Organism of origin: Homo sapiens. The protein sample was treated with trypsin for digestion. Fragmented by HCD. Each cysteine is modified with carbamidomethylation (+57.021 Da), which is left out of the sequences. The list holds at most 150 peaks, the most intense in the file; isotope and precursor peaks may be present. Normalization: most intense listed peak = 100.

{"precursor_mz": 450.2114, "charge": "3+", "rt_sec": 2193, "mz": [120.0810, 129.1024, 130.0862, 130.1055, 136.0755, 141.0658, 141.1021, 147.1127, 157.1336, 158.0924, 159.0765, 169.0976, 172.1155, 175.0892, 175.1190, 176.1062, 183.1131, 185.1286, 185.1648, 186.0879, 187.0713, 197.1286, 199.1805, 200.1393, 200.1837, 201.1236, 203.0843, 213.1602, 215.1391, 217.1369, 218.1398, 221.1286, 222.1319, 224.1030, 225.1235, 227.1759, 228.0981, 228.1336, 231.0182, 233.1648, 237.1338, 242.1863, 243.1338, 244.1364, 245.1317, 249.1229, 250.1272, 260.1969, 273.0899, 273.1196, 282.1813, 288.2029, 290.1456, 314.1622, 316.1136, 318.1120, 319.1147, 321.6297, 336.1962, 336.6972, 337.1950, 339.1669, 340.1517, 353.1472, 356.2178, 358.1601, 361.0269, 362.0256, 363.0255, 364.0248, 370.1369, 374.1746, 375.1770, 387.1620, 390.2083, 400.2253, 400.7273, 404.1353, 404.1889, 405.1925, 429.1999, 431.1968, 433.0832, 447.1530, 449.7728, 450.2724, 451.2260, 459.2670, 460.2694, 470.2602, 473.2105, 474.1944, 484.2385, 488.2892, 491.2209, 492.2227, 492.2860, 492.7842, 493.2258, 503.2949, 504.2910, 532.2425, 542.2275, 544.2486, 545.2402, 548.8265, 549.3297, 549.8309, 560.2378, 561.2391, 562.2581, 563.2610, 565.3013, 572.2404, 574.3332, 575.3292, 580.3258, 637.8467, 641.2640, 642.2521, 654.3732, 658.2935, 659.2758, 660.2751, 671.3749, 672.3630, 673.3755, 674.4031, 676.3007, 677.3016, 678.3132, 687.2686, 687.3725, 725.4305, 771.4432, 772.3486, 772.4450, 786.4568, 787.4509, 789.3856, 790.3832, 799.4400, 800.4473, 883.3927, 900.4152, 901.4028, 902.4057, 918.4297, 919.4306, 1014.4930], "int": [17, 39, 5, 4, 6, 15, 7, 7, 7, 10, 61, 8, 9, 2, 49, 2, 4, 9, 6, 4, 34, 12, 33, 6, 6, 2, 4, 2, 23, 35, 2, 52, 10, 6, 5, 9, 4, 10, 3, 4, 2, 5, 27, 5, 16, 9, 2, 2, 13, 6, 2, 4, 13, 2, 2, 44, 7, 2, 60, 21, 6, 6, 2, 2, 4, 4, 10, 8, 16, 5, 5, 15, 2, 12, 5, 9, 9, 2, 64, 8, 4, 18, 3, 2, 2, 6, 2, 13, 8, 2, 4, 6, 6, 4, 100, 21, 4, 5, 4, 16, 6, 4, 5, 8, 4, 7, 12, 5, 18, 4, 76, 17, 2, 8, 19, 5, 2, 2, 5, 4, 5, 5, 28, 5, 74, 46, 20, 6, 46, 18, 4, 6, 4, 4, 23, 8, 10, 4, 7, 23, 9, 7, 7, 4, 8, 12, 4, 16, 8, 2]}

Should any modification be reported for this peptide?
No reportable modification.

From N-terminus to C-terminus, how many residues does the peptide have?
Its length is 12 residues.

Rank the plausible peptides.
- DAMLELNASNDR: firm

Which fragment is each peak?
158.09 → y1-NH3+
159.08 → a2+
175.09 → int. AM-CO
175.12 → y1+
186.09 → int. NA
187.07 → b2+
200.14 → int. LN-CO
203.08 → int. AM
215.14 → int. LE-CO
217.14 → int. ML-CO
218.14 → int. ML-CO isotope
225.12 → int. LE-H2O
228.13 → int. LN
243.13 → int. LE
244.14 → int. LE isotope
245.13 → int. ML
273.12 → y2-NH3+
290.15 → y2+
318.11 → b3+
319.11 → b3+ isotope
356.22 → int. LEL
374.17 → int. MLE
375.18 → int. MLE isotope
387.16 → y3-NH3+
404.19 → y3+
405.19 → y3+ isotope
431.20 → b4+
470.26 → int. LELN
473.21 → y4-H2O+
474.19 → y4-NH3+
491.22 → y4+
492.22 → y4+ isotope
493.23 → y4+ 2nd isotope
532.24 → a5+
542.23 → b5-H2O+
544.25 → y5-H2O+
560.24 → b5+
561.24 → b5+ isotope
562.26 → y5+
563.26 → y5+ isotope
658.29 → y6-H2O+
659.28 → y6-NH3+
660.28 → y6-NH3+ isotope
676.30 → y6+
677.30 → y6+ isotope
789.39 → y7+
790.38 → y7+ isotope
900.42 → y8-H2O+
901.40 → y8-NH3+
902.41 → y8-NH3+ isotope
918.43 → y8+
919.43 → y8+ isotope
1014.49 → y9-NH3+

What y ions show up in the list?
y1, y2, y3, y4, y5, y6, y7 and y8.

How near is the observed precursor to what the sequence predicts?
Compared with the calculated m/z (450.2102), the error amounts to +2.6 ppm.

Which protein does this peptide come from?
Replication factor C subunit 2 (RFC2, P35250), residues 100 to 111.

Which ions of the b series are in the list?
b2, b3, b4 and b5.